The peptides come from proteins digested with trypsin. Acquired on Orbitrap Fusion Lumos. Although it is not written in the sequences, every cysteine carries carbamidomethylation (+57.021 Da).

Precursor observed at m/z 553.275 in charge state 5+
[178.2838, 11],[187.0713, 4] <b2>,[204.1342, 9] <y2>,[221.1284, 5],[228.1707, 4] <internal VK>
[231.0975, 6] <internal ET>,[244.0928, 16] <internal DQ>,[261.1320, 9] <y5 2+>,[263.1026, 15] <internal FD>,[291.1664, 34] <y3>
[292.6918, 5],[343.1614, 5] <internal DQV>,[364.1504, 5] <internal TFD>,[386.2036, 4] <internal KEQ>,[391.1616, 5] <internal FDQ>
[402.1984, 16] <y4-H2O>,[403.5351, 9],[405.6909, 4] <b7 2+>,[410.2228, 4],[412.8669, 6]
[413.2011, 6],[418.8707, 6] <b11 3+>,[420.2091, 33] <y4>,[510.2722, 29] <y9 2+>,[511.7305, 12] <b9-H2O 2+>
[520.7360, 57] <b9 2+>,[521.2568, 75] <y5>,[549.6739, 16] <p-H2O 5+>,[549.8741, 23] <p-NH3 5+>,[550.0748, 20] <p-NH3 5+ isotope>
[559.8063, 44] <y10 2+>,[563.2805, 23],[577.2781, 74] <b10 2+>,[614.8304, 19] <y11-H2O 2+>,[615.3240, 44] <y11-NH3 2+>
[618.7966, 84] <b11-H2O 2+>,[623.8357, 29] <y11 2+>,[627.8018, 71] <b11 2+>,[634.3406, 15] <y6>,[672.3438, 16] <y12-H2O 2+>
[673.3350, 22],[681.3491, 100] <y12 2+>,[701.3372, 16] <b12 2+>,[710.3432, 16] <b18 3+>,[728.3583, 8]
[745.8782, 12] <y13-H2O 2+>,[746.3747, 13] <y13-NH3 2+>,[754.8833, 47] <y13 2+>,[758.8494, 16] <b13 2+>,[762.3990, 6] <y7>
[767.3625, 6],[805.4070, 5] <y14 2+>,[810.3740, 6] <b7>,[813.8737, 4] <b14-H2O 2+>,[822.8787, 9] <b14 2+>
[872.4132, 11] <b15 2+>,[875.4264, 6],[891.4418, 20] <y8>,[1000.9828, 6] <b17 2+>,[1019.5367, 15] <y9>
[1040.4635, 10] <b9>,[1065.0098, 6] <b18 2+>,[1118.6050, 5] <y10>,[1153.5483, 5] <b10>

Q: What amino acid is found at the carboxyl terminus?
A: Lysine, i.e. K.

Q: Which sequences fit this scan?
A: ADKQTHETELTFDQVKEQLTESGK
Confidence: 0.99

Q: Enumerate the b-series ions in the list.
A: b2, b7, b9, b10, b11, b12, b13, b14, b15, b17 and b18.

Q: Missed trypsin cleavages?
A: Cleavage did not occur after K3 and K16; the total is 2.